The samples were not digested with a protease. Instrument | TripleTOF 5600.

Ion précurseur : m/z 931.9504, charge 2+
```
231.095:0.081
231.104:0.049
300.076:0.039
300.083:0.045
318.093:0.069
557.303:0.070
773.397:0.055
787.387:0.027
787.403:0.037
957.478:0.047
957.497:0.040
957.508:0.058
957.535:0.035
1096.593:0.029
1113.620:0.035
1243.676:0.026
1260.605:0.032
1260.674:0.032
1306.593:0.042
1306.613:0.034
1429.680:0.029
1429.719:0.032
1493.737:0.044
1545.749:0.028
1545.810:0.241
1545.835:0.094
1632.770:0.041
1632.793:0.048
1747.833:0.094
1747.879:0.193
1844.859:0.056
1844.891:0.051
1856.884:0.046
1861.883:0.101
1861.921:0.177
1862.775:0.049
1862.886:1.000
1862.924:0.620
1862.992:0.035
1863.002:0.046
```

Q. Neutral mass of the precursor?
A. That works out to 1861.886 Da: (m/z − 1.00728) × 2.

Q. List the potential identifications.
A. DSDVGEFRAVTELGRPD
ID confidence: very high, 99%
Not ruled out: none

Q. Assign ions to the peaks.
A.
precursor	1862.886
y14	1545.810
y16	1747.879
y2	231.095
y5	557.303
b3	318.093
y14^2+	773.397
b15	1632.793
b3-18	300.083
b12	1306.593
y9	957.497
y10	1113.620
y13-17	1429.719
y11	1260.674
y10-17	1096.593
y7	787.387
y11-17	1243.676